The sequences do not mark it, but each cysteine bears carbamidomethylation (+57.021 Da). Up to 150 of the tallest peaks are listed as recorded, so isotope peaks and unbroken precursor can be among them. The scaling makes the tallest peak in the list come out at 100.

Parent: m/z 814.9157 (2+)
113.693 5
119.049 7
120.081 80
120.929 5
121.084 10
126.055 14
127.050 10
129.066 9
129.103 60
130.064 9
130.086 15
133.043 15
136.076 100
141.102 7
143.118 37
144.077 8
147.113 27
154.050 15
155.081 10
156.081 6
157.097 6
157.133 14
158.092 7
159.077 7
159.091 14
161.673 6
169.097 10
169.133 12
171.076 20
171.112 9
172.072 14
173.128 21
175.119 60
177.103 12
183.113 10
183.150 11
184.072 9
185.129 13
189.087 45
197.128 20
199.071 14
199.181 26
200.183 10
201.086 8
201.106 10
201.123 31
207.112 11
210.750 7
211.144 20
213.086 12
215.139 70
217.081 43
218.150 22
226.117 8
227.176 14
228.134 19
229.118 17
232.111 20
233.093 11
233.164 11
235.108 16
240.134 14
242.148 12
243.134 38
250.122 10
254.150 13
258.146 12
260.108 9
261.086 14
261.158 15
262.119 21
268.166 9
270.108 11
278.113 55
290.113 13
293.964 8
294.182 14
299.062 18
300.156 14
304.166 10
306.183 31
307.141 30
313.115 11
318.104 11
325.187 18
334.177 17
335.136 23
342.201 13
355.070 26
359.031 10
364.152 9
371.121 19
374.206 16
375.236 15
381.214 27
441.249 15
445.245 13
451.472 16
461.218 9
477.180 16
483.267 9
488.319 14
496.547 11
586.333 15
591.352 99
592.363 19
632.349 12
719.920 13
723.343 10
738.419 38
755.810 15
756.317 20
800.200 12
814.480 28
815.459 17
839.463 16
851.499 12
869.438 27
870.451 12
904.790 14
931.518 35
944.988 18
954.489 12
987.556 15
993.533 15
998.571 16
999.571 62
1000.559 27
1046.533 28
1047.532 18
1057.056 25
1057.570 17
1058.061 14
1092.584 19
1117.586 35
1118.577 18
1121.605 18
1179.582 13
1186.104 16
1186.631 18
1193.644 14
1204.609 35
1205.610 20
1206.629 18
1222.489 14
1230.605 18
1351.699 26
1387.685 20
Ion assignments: 147.113: y1 +K; 218.150: y2 +A; 381.214: y3 +Y; 591.352: y5 +PL; 738.419: y6 +F; 851.499: y7 +L; 998.571: y8 +F; 243.134: b2 +LE; 300.156: b3 +G; 129.103: y1-H2O; 130.086: y1-NH3; 201.123: y2-NH3; 1230.605: b11-H2O; 215.139: a2; 364.152: internal SEF; 374.206: internal PLY; 445.245: internal PLYA; 120.081: imm. F; 136.076: imm. Y; 121.084: imm. F iso1
Suggested sequence: LEGDSEFLFPLYAK
Assignment confidence: secure
PTMs: none; Molecular formula: C78H113N15O23; Explained intensity: 25%; Order not fixed by the main ion series: L1-E2, D4-E6, P10-L11

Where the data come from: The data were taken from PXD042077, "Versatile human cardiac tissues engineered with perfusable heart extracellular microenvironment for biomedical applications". This sample is of Sus scrofa domesticus origin. The digesting enzyme was trypsin. Acquisition: HCD on Q Exactive HF.